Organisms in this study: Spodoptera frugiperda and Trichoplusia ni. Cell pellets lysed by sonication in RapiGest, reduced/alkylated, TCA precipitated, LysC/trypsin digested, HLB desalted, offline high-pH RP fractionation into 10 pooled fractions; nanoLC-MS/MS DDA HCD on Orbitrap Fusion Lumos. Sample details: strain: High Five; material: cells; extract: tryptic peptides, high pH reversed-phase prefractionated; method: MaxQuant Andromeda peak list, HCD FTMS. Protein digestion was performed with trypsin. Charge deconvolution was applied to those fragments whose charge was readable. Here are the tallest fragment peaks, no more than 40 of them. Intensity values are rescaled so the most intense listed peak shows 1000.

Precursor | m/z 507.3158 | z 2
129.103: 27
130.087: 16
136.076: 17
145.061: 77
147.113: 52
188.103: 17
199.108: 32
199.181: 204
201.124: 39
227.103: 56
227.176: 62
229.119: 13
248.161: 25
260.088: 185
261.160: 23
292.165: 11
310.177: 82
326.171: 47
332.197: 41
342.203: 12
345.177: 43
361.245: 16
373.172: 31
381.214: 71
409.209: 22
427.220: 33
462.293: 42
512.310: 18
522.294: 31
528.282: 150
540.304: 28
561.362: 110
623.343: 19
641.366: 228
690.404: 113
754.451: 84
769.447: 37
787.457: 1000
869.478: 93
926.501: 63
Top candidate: LLPEVTLTK (0.99)
Modified residues: none
Molecular formula: C47H84N10O14
Calculated mass: 1012.6168 Da
Backbone bonds with an ion: 7 of 8
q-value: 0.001
From protein: DNA-directed RNA polymerases I and III subunit RPAC1 (LOC113504882, A0A7E5WSQ2)
Organism: Trichoplusia ni
Residues the ladder does not order: none
Fragment ions: y1-H2O = 129.10, y1-NH3 = 130.09, y1 = 147.11, internal PE-CO = 199.11, a2 = 199.18, internal VT = 201.12, internal PE = 227.10, b2 = 227.18, internal EV = 229.12, y2 = 248.16, internal PEV = 326.17, y3 = 361.25, internal PEVT = 427.22, y4 = 462.29, internal PEVTL = 540.30, y5 = 561.36, y6 = 690.40, y7-H2O = 769.45, y7 = 787.46